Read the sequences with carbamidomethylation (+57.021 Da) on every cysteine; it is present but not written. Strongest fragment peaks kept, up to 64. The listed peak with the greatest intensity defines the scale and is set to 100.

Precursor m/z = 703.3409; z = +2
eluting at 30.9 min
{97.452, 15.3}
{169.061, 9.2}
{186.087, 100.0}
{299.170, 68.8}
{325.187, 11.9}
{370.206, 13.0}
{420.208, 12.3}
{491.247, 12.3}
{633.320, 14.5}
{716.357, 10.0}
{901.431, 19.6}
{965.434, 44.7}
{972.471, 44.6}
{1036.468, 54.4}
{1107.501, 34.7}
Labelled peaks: 420.208 y(4) | 491.247 y(5) | 633.320 y(7) | 965.434 y(10) | 1036.468 y(11) | 1107.501 y(12) | 186.087 b(2) | 299.170 b(3) | 370.206 b(4) | 716.357 y(8)-CH4SO | 901.431 y(10)-CH4SO | 972.471 y(11)-CH4SO | 169.061 b(2)-NH3
Proposed sequence: ANLAAGQM[Oxidation]AAAGSEK
Estimated confidence: 0.99
Next best: n/a
Precursor error: +0.4 ppm
Bond coverage: 7 of 14
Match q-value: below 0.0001
Protein's organism: Chlamydomonas reinhardtii
Order not fixed by the main ion series: A1-N2, G6-M8, G12-K15

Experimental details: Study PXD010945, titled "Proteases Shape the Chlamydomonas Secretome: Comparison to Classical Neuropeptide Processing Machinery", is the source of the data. Sample from Chlamydomonas reinhardtii. Experimental condition: material: soluble secretome of mating gametes; extract: SDS-PAGE gel slice, tryptic digest. The protein sample was treated with trypsin for digestion. Mass spectrometer: Orbitrap Fusion.